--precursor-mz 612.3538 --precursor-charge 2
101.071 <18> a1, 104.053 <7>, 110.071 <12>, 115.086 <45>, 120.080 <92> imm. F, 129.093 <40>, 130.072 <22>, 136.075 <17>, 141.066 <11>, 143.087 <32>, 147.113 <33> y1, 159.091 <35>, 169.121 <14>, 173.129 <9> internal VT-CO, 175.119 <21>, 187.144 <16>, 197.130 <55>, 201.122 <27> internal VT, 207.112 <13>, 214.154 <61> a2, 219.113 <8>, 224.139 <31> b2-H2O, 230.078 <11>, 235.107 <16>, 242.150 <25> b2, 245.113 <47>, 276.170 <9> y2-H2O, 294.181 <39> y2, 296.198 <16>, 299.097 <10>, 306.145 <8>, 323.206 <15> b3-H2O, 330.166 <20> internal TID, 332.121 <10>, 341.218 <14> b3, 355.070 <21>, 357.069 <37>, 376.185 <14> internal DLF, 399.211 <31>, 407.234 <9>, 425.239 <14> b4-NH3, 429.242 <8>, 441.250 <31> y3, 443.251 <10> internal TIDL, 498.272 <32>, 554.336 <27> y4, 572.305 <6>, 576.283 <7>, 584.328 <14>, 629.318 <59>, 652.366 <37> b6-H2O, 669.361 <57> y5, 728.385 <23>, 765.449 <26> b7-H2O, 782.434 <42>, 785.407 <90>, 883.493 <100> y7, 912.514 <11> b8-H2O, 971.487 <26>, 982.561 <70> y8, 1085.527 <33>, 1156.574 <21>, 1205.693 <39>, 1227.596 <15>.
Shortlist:
  QLVTIDLFFK, 99%
Modifications: none | Monoisotopic mass: 1222.6962 Da | Mass error: -2.5 ppm | Explained intensity: 45% | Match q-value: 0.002 | Order taken from the database: Q1-L2, T4-I5
Looks chimeric with: AANDSFAANWGVMVSHR/3 at m/z 611.62, with 175.119: y1 | 399.211: y3 | 629.318: y5 | 728.385: y6 | 785.407: y7 | 971.487: y8 | 1085.527: y9 | 1156.574: y10

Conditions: The proteins were cleaved with trypsin.